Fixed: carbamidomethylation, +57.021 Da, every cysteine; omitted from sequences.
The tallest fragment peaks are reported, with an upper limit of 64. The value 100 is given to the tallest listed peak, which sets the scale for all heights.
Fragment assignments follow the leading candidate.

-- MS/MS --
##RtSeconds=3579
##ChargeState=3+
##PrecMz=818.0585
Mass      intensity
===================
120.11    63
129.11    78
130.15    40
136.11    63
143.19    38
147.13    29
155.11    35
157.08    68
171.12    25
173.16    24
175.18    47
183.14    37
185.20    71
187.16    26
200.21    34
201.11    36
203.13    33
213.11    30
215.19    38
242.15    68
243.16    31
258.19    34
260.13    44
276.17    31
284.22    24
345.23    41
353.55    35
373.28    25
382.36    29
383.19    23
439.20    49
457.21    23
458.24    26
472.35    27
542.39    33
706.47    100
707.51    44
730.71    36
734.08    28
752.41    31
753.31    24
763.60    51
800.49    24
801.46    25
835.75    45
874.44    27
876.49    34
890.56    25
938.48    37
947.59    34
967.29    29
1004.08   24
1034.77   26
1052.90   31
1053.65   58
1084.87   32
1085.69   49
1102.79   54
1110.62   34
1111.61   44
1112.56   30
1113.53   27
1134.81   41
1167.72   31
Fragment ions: 175.18: y1+ +R | 752.41: y6+ | 457.21: y11+++ | 1034.77: y17++ | 1084.87: y18++ +T | 1134.81: y19++ +V | 185.20: b2+ +AI | 284.22: b3+ +V | 157.08: a2+ or y1-H2O+ | 120.11: imm(F)
Match: AIVTEQLEAEREAFLEADDM[Oxidation]R, 0.90
Elemental formula: C103H166N28O39S
Calculated monoisotopic mass: 2451.1588 Da
Backbone bonds with an ion: 6 of 20
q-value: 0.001
From protein: Uncharacterized protein (A0A913XA20)
Protein's organism: Exaiptasia diaphana
Measured neutral mass: 2451.154 Da

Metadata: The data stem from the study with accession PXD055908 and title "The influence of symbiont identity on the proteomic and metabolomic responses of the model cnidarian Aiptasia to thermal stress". The sample was prepared from Exaiptasia diaphana. Conditions of this sample: material: host tissue fraction (symbionts removed). Proteolysis: trypsin. The mass spectrometer used was Orbitrap Fusion Lumos, with HCD as the fragmentation method. Fragment tolerance: 0.5 m/z.